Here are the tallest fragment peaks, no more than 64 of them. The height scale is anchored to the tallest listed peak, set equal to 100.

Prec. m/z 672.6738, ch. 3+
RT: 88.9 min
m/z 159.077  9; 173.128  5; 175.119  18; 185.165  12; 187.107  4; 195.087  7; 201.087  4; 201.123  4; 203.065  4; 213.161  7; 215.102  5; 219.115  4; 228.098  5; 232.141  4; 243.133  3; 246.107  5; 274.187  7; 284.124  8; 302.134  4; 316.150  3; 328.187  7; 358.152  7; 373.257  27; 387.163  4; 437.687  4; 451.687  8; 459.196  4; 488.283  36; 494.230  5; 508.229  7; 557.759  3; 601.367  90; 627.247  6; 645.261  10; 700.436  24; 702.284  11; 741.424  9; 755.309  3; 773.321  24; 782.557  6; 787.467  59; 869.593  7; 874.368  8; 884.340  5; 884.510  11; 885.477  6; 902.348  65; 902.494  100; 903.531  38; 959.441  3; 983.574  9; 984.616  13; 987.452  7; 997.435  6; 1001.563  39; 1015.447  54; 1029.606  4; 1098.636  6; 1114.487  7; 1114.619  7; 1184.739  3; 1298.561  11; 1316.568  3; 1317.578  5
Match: GHYTE(+57.02)GAELVDSVLDVVR (90%)
Explained intensity: 72%
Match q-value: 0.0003
Measured neutral mass: 2015.000 Da
Fragment ions: y1 175.119, int. LV-CO 185.165, int. SV 187.107, b2 195.087, int. AE 201.087, int. DS 203.065, int. LV 213.161, int. VD 215.102, int. EL 243.133, y2 274.187, int. VDS-H2O 284.124, int. VDS 302.134, int. LVD 328.187, b3 358.152, y3 373.257, b7²⁺ 387.163, b8²⁺ 451.687, b4 459.196, y4 488.283, b9²⁺ 508.229, b10²⁺ 557.759, y5 601.367, b5-H2O 627.247, b5 645.261, y6 700.436, b6 702.284, b7-H2O 755.309, b7 773.321, y7 787.467, y8-NH3 885.477, y8 902.494, a9 987.452, b9-H2O 997.435, y9 1001.563, b9 1015.447, b12-H2O 1298.561, b12 1316.568, b12 13C 1317.578

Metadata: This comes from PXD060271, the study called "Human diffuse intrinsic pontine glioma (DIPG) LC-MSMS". The biological material was derived from Homo sapiens. The digesting enzyme was trypsin. Acquisition: HCD on Q Exactive HF.